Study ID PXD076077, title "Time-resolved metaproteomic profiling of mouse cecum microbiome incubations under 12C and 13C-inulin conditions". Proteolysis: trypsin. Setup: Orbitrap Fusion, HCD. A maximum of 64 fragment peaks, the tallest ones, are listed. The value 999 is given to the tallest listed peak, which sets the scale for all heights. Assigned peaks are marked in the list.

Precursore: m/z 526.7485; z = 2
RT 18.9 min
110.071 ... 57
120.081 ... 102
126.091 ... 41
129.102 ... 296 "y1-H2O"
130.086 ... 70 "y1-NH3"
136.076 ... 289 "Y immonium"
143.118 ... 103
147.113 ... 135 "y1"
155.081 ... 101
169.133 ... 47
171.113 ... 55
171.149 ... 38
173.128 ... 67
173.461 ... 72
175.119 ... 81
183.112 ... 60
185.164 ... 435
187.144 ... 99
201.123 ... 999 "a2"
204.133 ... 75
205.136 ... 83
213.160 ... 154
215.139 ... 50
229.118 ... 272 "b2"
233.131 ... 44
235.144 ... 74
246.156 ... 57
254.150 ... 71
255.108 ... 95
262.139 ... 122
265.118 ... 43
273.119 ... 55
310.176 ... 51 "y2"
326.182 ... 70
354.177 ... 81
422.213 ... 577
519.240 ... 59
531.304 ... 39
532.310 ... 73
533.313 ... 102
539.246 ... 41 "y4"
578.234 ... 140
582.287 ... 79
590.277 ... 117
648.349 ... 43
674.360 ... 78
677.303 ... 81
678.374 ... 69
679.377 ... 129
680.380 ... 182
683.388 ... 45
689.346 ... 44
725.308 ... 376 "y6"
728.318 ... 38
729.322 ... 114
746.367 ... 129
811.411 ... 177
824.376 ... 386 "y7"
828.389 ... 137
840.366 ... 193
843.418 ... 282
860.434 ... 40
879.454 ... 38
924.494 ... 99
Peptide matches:
* DIVGEDNYK (99%)
Mods: none; Calculated mass: 1051.4822 Da; Precursor error: +0.2 ppm; Explained intensity: 34%; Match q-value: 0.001; Observed mass: 1051.482 Da